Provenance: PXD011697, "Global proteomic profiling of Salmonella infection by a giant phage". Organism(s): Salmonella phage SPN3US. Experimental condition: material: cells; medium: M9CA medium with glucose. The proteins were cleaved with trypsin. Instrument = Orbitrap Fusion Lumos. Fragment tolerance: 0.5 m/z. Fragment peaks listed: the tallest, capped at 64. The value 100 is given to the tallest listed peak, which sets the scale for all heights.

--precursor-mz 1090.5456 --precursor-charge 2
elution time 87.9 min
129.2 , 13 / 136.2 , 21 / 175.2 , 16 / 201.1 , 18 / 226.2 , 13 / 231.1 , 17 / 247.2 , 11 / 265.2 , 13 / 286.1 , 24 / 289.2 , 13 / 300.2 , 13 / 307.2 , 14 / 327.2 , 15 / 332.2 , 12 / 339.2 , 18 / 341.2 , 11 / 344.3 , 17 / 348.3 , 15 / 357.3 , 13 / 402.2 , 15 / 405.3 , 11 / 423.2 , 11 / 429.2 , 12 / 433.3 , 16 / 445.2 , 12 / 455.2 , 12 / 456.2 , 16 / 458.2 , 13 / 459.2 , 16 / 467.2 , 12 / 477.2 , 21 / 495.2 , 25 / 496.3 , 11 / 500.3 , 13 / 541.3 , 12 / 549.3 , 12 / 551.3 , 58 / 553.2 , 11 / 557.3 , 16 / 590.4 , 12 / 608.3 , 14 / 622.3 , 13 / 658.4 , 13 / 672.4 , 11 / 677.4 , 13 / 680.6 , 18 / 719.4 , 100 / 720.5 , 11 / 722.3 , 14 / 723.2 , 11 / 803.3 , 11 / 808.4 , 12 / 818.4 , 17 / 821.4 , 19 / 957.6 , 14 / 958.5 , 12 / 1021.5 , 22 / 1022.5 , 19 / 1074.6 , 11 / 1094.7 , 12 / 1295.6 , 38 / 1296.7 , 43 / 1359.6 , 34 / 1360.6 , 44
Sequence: YTTEINVPQIGGVMQM(+15.99)LGGR
Confidence: very strong
Monoisotopic mass: 2179.0766 Da | Precursor error: +0.0 ppm | Share of listed intensity explained: 24% | Backbone bonds with an ion: 12 of 19 | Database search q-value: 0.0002
Peak labels:
175.2 → y1
265.2 → b2
289.2 → y3
402.2 → y4
467.2 → a4
477.2 → b4-18
495.2 → b4
549.3 → y5
590.4 → b5-18
608.3 → b5
677.4 → y6
722.3 → b6
803.3 → b7-18
808.4 → y7
821.4 → b7
1021.5 → y10
1359.6 → y13